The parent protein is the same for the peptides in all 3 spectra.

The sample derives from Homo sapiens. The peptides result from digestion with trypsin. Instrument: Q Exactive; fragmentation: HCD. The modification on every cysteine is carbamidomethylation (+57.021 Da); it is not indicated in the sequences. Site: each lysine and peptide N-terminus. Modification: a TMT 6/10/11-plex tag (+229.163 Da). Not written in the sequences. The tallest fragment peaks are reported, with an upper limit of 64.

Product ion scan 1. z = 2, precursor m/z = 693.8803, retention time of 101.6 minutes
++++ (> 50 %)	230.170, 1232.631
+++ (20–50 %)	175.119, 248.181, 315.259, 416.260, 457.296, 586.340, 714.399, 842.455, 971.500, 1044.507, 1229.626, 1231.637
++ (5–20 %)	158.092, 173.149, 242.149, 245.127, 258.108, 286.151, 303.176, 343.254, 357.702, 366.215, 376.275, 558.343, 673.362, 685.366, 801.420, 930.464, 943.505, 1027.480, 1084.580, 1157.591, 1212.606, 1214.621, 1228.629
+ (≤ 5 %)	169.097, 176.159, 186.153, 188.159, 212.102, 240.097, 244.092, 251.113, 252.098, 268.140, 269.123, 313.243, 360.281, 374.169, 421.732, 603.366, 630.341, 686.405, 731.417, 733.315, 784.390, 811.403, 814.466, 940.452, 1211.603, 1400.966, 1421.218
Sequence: LNEQQELQR
Certainty: 0.99
Fragment matches:
158.09 → y1-NH3
175.12 → y1
230.17 → whole tag
240.10 → internal EQ-H2O
242.15 → internal LQ
244.09 → internal NE
258.11 → internal EQ
286.15 → y2-NH3
303.18 → y2
315.26 → a1
343.25 → b1
416.26 → y3
457.30 → b2
558.34 → a3
586.34 → b3
673.36 → y5
685.37 → precursor-NH3(2+)
686.41 → a4
714.40 → b4
784.39 → y6-NH3
801.42 → y6
814.47 → a5
842.46 → b5
930.46 → y7
943.51 → a6
971.50 → b6
1027.48 → y8-NH3
1044.51 → y8
1084.58 → b7

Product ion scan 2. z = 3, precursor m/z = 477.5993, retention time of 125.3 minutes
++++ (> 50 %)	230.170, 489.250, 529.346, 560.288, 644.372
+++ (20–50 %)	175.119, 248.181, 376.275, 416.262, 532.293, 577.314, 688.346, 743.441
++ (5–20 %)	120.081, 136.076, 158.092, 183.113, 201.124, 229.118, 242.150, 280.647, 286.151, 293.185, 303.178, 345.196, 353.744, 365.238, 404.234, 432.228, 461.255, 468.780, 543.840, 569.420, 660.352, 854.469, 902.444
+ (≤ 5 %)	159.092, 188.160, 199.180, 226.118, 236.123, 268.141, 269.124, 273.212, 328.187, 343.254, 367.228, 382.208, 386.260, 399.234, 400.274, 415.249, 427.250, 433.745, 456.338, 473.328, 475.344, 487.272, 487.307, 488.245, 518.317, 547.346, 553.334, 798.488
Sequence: DSGAQVDLLQR
Certainty: 0.99
Fragment matches:
158.09 → y1-NH3
175.12 → y1
201.12 → internal DL-CO
229.12 → internal DL
230.17 → whole tag
242.15 → internal LQ
286.15 → y2-NH3
303.18 → y2
328.19 → internal VDL
345.20 → b1
399.23 → y3-NH3
404.23 → a2
416.26 → y3
427.25 → y7-H2O(2+)
432.23 → b2
461.26 → a3
489.25 → b3
529.35 → y4
532.29 → a4
560.29 → b4
644.37 → y5
660.35 → a5
688.35 → b5
743.44 → y6
854.47 → y7-NH3
902.44 → b7

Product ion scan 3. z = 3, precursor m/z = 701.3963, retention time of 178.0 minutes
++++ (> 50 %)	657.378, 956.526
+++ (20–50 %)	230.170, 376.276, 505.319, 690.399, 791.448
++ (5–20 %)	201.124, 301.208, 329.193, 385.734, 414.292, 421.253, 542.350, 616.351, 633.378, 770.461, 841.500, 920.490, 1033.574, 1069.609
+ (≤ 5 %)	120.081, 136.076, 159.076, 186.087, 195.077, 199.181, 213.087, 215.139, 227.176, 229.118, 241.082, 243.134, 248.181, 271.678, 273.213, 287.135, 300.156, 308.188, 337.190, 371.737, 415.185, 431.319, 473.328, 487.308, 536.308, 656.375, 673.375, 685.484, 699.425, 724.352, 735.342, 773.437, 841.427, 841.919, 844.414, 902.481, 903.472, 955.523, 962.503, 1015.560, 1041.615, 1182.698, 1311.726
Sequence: ALQDLADLLETGQEK
Certainty: 0.99
Fragment matches:
159.08 → internal TG
186.09 → internal GQ
199.18 → internal LL-CO
201.12 → internal DL-CO
215.14 → internal LE-CO
227.18 → internal LL
229.12 → internal DL
230.17 → whole tag
243.13 → internal LE
273.21 → a1
287.14 → internal TGQ
300.16 → internal DLA
301.21 → b1
308.19 → y3-H2O(2+)
337.19 → y4-NH3(2+)
376.28 → y1
414.29 → b2
415.19 → internal DLAD
487.31 → y2-H2O
505.32 → y2
542.35 → b3
616.35 → y3-NH3
633.38 → y3
657.38 → b4
673.38 → y4-NH3
690.40 → y4
770.46 → b5
773.44 → y5-H2O
791.45 → y5
841.50 → b6
902.48 → y6-H2O
920.49 → y6
956.53 → b7
1015.56 → y7-H2O
1033.57 → y7
1041.62 → a8
1069.61 → b8
1182.70 → b9
1311.73 → b10

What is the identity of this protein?
Nesprin-1 (SYNE1, Q8NF91).